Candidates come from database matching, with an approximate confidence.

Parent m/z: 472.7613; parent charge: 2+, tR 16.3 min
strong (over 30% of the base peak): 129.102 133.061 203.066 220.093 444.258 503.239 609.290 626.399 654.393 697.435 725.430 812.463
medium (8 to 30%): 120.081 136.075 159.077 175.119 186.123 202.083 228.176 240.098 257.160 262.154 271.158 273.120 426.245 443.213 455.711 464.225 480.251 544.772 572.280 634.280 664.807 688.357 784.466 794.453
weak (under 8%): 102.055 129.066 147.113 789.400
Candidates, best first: {"RTVSPLASN": "firm, 99%"}
Chemical formula: C39H69N13O14; Mass error: -0.7 ppm; Bond coverage: 5 of 8; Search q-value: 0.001; Neutral mass: 943.508 Da; Termini: one end was not made by the enzyme; Order taken from the database: R1-S4
Annotated peaks: 133.061 -> y(1) | 159.077 -> internal AS | 202.083 -> y(2)-H2O | 203.066 -> y(2)-NH3 | 220.093 -> y(2) | 262.154 -> b(5)-H2O++ | 271.158 -> b(5)++ | 273.120 -> y(3)-H2O | 426.245 -> b(4)-H2O | 444.258 -> b(4) | 626.399 -> a(6) | 654.393 -> b(6) | 697.435 -> a(7) | 725.430 -> b(7) | 784.466 -> a(8) | 794.453 -> b(8)-H2O | 812.463 -> b(8)

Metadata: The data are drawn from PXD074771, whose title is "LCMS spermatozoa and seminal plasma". The sample comes from Equus caballus. Recorded for this sample: material: seminal plasma. Digest: trypsin. Fragment spectra were generated by HCD and measured on Q Exactive HF.